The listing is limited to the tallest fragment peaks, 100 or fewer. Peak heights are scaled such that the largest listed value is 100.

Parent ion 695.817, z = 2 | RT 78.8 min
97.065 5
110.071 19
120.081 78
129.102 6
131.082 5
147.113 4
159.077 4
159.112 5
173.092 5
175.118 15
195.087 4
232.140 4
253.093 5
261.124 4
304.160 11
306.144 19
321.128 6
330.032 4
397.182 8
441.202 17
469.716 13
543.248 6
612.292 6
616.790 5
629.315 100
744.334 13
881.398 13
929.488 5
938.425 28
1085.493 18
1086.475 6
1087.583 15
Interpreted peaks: y1 = 175.118, y2 = 232.140, y5 = 629.315, y6 = 744.334, y7 = 881.398, y7++ = 441.202, y8 = 938.425, y8++ = 469.716, y9 = 1085.493, y9++ = 543.248, y10++ = 616.790, b2 = 159.077, b3 = 306.144, y5-NH3 = 612.292, a2 = 131.082, internal GH = 195.087, internal HD = 253.093, imm(H) = 110.071, imm(F) = 120.081
Call: SAFFGHDPNWGR, probability 99%
Modifications: none | Elemental formula: C64H83N19O17 | Calculated monoisotopic mass: 1389.6214 Da | Share of listed intensity explained: 82% | Bonds covered: 8 of 11 | Organism: Chlamydomonas reinhardtii | Measured neutral mass: 1389.619 Da | Residues the ladder does not order: S1-A2, P8-W10

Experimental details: The sample was prepared from Chlamydomonas reinhardtii. Sample details: material: soluble secretome of mating gametes; extract: SDS-PAGE gel slice, tryptic digest. Cleaved with trypsin. The data come from Orbitrap Fusion.